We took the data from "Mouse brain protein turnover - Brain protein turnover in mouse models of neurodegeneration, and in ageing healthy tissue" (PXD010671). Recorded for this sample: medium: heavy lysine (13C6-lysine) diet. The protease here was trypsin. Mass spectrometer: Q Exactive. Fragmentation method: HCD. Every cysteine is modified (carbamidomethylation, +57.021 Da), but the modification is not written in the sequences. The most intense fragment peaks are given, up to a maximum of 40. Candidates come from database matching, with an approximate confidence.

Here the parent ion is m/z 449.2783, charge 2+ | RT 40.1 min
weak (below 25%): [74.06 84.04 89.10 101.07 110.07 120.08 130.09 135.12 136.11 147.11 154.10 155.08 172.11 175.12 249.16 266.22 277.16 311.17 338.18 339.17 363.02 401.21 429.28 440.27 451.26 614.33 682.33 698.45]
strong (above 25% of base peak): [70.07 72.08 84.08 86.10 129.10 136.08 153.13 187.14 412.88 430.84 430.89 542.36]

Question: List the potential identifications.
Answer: QAGVIYLK[Label:13C(6)]
Reliability: 0.99
Alternative assignments: none

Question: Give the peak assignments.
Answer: V immonium = 72.08, Q-NH3 immonium = 84.04, L/I immonium = 86.10, a(1) = 101.07, y(1)-H2O = 135.12, Y immonium = 136.08, y(1)-NH3 = 136.11, y(1) = 153.13, a(2) = 172.11, int(IY-CO) = 249.16, y(2) = 266.22, int(IY) = 277.16, b(4)-H2O = 338.18, b(4)-NH3 = 339.17, y(3) = 429.28, parent-H2O²⁺ = 440.27, b(5)-H2O = 451.26, y(4) = 542.36, b(6)-H2O = 614.33, y(6) = 698.45

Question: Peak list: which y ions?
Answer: y1, y2, y3, y4 and y6.

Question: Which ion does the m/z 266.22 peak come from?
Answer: m/z 266.22 is assigned as y(2), that is, the last 2 residues (LK), charge 1+.